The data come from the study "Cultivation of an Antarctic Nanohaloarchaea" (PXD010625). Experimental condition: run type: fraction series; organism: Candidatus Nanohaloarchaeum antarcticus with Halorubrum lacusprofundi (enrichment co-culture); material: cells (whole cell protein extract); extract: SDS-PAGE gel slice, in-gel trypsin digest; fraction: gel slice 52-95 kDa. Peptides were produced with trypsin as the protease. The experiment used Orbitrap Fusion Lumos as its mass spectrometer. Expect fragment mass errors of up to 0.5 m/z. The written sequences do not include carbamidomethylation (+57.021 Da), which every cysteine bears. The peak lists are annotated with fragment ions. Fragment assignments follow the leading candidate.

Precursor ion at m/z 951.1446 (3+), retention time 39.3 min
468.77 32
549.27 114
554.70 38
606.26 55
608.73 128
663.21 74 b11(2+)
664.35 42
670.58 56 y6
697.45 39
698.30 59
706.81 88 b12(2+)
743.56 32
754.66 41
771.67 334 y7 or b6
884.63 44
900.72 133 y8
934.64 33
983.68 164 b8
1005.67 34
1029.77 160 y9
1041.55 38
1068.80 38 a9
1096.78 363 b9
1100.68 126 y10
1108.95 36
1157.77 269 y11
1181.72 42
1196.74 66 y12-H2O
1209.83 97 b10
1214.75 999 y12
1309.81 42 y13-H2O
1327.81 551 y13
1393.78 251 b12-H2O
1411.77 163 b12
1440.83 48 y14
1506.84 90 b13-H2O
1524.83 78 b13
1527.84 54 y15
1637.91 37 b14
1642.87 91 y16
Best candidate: LVHEEYPDLIDSIIGGAEETTTGVHR
Match probability: 0.99
Close rivals: none close
Modifications: none
Calculated mass: 2850.4036 Da
Precursor mass error: +2.9 ppm
Share of listed intensity explained: 84%
Backbone bonds with an ion: 12 of 25
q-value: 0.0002